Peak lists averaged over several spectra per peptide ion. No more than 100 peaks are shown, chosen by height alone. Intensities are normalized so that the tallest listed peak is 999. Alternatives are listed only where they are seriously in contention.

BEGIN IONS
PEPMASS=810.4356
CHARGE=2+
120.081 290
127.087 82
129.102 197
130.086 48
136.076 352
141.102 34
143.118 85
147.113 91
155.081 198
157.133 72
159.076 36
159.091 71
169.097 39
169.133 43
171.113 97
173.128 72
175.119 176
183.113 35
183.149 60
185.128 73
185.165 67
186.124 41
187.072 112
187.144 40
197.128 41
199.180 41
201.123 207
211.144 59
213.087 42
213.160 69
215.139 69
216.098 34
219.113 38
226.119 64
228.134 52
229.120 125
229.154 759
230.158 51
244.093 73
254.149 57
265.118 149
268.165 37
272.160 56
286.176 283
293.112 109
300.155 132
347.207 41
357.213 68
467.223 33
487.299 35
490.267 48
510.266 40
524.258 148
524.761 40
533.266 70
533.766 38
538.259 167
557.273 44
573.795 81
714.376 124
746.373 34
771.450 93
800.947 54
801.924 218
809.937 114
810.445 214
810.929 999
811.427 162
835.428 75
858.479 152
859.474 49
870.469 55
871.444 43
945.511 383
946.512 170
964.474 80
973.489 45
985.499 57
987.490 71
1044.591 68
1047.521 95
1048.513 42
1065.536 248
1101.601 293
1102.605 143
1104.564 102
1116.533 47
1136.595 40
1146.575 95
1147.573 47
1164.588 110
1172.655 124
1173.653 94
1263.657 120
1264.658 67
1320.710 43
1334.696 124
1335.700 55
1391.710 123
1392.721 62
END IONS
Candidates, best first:
* SLEHAPTVETVVAGPL, probability 0.99
Mods: none | Molecular formula: C72H118N18O24 | Share of listed intensity explained: 33% | Taxon: Escherichia coli | Order not shown by the fragments: S1-L2, E3-H4, P6-V8, P15-L16
Labelled peaks:
a2: 173.128
b2-18: 183.113
b2: 201.123
y2-18: 211.144
int. AGP: 226.119
int. VAG: 228.134
y2: 229.154
y2 iso1: 230.158
y3-18: 268.165
y3: 286.176
y4: 357.213
b4: 467.223
a5: 510.266
b10-18(2+): 524.258
b10-18(2+) iso1: 524.761
b10(2+): 533.266
b10(2+) iso1: 533.766
b5: 538.259
b11-18(2+): 573.795
parent-17(2+): 801.924
parent(2+): 810.445
b8: 835.428
b9: 964.474
a11: 1136.595
b11-18: 1146.575
b11-18 iso1: 1147.573
b11: 1164.588
b12: 1263.657
b12 iso1: 1264.658
b13: 1334.696
b13 iso1: 1335.700
b14: 1391.710
b14 iso1: 1392.721

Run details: Material from Escherichia coli was analysed. MS2 fragmentation method: HCD.